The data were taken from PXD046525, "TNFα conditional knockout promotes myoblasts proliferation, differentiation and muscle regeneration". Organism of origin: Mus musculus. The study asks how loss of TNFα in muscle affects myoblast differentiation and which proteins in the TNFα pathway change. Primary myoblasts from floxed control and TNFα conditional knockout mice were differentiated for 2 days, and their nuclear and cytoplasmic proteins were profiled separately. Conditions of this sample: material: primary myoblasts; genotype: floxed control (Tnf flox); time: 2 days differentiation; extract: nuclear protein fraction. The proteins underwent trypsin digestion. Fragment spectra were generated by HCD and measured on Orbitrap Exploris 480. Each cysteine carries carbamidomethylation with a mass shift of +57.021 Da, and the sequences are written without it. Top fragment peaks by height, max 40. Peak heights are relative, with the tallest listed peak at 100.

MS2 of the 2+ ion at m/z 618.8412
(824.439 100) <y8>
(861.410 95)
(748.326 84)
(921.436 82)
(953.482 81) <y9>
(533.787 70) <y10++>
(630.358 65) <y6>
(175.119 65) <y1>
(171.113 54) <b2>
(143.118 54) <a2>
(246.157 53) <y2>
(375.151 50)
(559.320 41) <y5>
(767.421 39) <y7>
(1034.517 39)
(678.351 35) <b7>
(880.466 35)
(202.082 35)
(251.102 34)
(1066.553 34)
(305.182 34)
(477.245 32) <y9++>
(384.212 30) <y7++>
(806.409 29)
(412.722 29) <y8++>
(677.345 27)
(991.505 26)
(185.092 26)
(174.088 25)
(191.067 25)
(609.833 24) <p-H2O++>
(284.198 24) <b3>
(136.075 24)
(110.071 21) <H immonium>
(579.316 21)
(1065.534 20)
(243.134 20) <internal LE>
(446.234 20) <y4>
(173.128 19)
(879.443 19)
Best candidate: GLLEGHALAEAR
Certainty: 99%
Modified residues: none | Share of listed intensity explained: 52% | Cleavages seen: 9 of 11 | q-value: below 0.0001 | Protein: Cytochrome P450 1B1 (Cyp1b1, Q64429) | Protein's organism: Mus musculus | Neutral mass: 1235.668 Da
Looks chimeric with: NSLDCEIVSAK (2+), giving 202.082 is b2; 305.182 is y3; 806.409 is y7; 921.436 is y8; 1034.517 is y9